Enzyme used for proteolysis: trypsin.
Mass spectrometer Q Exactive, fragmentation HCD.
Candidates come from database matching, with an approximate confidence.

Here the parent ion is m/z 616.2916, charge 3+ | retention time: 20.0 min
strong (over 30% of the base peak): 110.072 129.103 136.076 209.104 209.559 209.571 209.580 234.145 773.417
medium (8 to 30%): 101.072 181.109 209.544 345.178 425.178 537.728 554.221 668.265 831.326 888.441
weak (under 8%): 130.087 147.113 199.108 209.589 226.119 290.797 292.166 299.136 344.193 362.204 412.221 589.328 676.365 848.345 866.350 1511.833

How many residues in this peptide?
Length: 16 residues.

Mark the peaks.
147.113	y1 +K
234.145	y2 +S
362.204	y3 +Q
589.328	y5 +NL
676.365	y6 +S
773.417	y7 +P
888.441	y8 +D
209.104	b2 +HA
425.178	b4 +TD
554.221	b5 +E
668.265	b6 +N
831.326	b7 +Y
537.728	b9++ +KD
129.103	y1-H2O
130.087	y1-NH3
344.193	y3-H2O
345.178	y3-NH3
181.109	a2
292.166	YK internal
299.136	PSN internal
412.221	PSNL internal
101.072	imm(Q)
110.072	imm(H)
136.076	imm(Y)

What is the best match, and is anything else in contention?
1. HATDENYKDPSNLQSK - almost certain

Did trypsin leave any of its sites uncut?
Uncut after K8; total 1.

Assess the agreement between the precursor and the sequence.
Theory gives m/z 616.2904; the error is then +2.0 ppm.

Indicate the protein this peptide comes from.
SH3 domain-containing protein (BOX15_Mlig018154g1, A0A267GU25), residues 602 to 617; number of other genes with the same peptide: 2.

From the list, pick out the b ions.
b2, b4, b5, b6, b7 and b9.